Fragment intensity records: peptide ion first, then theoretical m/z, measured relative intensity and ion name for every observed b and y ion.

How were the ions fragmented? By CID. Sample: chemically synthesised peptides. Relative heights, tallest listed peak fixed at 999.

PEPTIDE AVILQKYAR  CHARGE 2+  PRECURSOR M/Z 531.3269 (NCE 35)
171.113	60 b2
175.119	30 y1
246.156	50 y2
284.197	210 b3
333.190	20 y5++
389.732	230 y6++
397.281	70 b4
409.219	250 y3
446.274	999 y7++
495.808	80 y8++
525.340	10 b5
537.314	190 y4
653.434	20 b6
665.373	460 y5
778.457	400 y6
816.498	40 b7
887.535	40 b8
891.541	200 y7

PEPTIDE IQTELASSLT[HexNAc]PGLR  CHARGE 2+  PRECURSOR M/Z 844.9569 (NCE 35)
442.277	210 y4
585.324	30 b5
656.361	80 b6
743.393	999 b7
788.415	10 y13++
830.425	90 b8
943.509	70 b9
1247.637	20 b10

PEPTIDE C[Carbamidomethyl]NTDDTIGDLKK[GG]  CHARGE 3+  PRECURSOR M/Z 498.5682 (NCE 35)
251.671	30 y3++
261.156	70 y1
275.081	20 b2
309.184	70 y4++
337.695	180 y5++
376.129	10 b3
389.251	90 y2
394.237	130 y6++
444.761	30 y7++
491.155	20 b4
502.335	40 y3
559.788	40 y9++
606.182	50 b5
610.312	70 y10++
617.362	240 y4
667.333	10 y11++
674.383	999 y5
707.230	430 b6
787.467	30 y6
820.314	30 b7
992.363	30 b9

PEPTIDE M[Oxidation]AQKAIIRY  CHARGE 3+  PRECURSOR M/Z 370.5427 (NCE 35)
182.081	110 y1
219.080	40 b2
226.137	90 y3++
238.120	30 b4++
273.639	160 b5++
282.679	110 y4++
318.197	50 y5++
330.181	180 b6++
338.182	150 y2
347.138	70 b3
382.245	40 y6++
386.723	10 b7++
446.274	140 y7++
451.266	999 y3
464.773	170 b8++
475.233	80 b4
481.793	230 y8++
546.270	370 b5
564.350	200 y4
635.388	40 y5
659.354	30 b6

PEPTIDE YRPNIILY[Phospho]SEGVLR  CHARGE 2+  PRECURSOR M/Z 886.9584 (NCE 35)
288.203	30 y2
320.172	250 b2
387.271	20 y3
435.763	10 b7++
444.293	210 y4
452.202	10 y7++
531.267	100 b4
557.278	20 b8++
565.286	30 y9++
573.336	20 y5
600.794	10 b9++
621.828	10 y10++
644.352	160 b5
660.367	90 y6
678.850	20 y11++
727.376	70 y12++
743.361	20 b12++
757.436	150 b6
799.903	70 b13++
805.427	100 y13++
870.520	240 b7
903.397	110 y7
1016.481	220 y8
1113.549	70 b8
1129.565	330 y9
1200.581	30 b9
1242.649	130 y10
1329.624	190 b10
1356.692	70 y11
1386.645	60 b11
1453.745	999 y12
1485.714	100 b12
1598.798	130 b13
1609.846	10 y13

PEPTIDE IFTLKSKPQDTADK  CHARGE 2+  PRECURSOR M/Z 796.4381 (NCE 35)
261.160	60 b2
262.140	50 y2
333.177	30 y3
362.207	220 b3
434.225	270 y4
458.287	40 b8++
475.292	70 b4
495.249	20 y9++
549.251	70 y5
559.296	70 y10++
579.830	30 b10++
603.386	90 b5
615.838	100 y11++
630.353	20 b11++
665.872	30 b12++
666.362	440 y12++
677.310	20 y6
690.419	200 b6
723.385	999 b13++
739.896	150 y13++
774.363	999 y7
818.513	200 b7
902.458	250 y8
915.566	10 b8
989.490	959 y9
1043.625	60 b9
1117.585	280 y10
1158.652	330 b10
1230.669	60 y11
1259.699	40 b11
1330.737	60 b12
1331.717	110 y12
1445.763	50 b13

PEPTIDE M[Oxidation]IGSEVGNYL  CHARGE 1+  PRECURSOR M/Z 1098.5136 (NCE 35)
466.230	20 y4
534.223	120 b5
565.298	160 y5
633.291	330 b6
690.313	250 b7
694.341	80 y6
781.373	30 y7
804.356	260 b8
838.394	160 y8
951.478	20 y9
967.419	999 b9

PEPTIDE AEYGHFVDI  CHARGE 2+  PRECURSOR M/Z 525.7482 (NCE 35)
201.087	370 b2
247.129	500 y2
346.197	50 y3
353.153	20 b6++
364.150	50 b3
402.687	30 b7++
421.172	10 b4
425.708	330 y7++
460.201	639 b8++
490.230	80 y8++
493.266	90 y4
558.231	40 b5
630.325	20 y5
687.346	160 y6
705.299	30 b6
804.367	999 b7
850.409	609 y7
919.394	400 b8

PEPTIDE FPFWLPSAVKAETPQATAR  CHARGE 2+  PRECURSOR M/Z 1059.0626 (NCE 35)
392.197	20 b3
578.276	60 b4
643.352	90 y6
665.360	10 y13++
691.360	120 b5
713.886	130 y14++
744.400	150 y7
770.428	80 y15++
788.413	20 b6
863.468	120 y16++
873.442	70 y8
875.445	20 b7
885.964	20 b16++
936.488	20 b17++
937.002	120 y17++
944.480	210 y9
946.482	60 b8
985.528	90 y18++
1045.551	40 b9
1072.575	160 y10
1171.643	120 y11
1173.646	50 b10
1242.680	40 y12
1244.683	30 b11
1329.712	50 y13
1373.725	80 b12
1426.765	999 y14
1474.773	40 b13
1539.849	120 y15
1725.928	30 y16
1872.997	30 y17
1943.006	20 b18

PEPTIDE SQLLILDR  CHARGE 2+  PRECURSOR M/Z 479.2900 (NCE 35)
175.119	30 y1
216.098	599 b2
290.146	160 y2
329.182	470 b3
371.745	10 y6++
403.230	490 y3
435.774	20 y7++
442.266	370 b4
516.314	679 y4
555.350	280 b5
629.398	729 y5
668.434	110 b6
742.482	999 y6
783.461	30 b7

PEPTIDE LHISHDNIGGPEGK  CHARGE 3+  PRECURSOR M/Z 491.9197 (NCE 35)
204.134	120 y2
244.129	20 y5++
251.150	290 b2
272.640	20 y6++
294.666	50 b5++
329.182	30 y7++
352.180	170 b6++
364.234	70 b3
386.203	10 y8++
409.201	519 b7++
430.230	50 y4
443.717	40 y9++
451.266	20 b4
465.743	490 b8++
487.251	20 y5
512.246	120 y10++
522.765	80 b10++
544.273	779 y6
555.762	200 y11++
571.291	30 b11++
588.325	30 b5
612.304	999 y12++
635.812	320 b12++
657.357	130 y7
664.323	50 b13++
680.834	90 y13++
703.352	30 b6
771.400	90 y8
817.395	60 b7
886.427	50 y9
930.479	30 b8
987.501	10 b9
1044.522	20 b10